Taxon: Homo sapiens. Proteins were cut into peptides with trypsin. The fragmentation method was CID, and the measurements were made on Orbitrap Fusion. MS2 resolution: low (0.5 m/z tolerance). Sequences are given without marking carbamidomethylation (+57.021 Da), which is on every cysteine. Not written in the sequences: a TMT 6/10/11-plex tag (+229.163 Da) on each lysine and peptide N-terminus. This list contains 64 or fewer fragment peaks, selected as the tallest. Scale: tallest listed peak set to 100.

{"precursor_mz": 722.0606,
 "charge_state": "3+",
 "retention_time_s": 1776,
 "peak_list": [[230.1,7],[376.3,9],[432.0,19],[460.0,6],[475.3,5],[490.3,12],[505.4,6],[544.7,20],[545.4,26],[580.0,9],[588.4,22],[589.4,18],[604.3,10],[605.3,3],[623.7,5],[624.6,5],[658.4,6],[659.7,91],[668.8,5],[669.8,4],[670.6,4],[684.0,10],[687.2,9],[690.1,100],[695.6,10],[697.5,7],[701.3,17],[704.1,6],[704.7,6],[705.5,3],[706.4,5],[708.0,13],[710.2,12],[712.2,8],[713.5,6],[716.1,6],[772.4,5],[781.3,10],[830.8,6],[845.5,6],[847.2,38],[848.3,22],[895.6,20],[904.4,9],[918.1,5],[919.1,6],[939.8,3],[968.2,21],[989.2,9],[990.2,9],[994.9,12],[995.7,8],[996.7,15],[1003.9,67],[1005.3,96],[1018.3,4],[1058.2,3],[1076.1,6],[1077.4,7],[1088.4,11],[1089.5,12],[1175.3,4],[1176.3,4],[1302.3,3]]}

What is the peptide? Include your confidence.
GSTEQDAASPEKEK (prob. 99%)

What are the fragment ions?
y1 = 376.3 | y3²⁺ = 432.0 | b3 = 475.3 | y5²⁺ = 544.7 | y6²⁺ = 588.4 | b4 = 604.3 | b4 M+1 = 605.3 | y7²⁺ = 623.7 | y8²⁺ = 659.7 | y9-H2O²⁺ = 708.0 | y10²⁺ = 781.3 | b6 = 847.2 | b6 M+1 = 848.3 | y12²⁺ = 895.6 | b7 = 918.1 | b8 = 989.2 | y5 = 1088.4 | b11 = 1302.3

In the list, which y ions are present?
y1, y3, y5, y6, y7, y8, y10 and y12.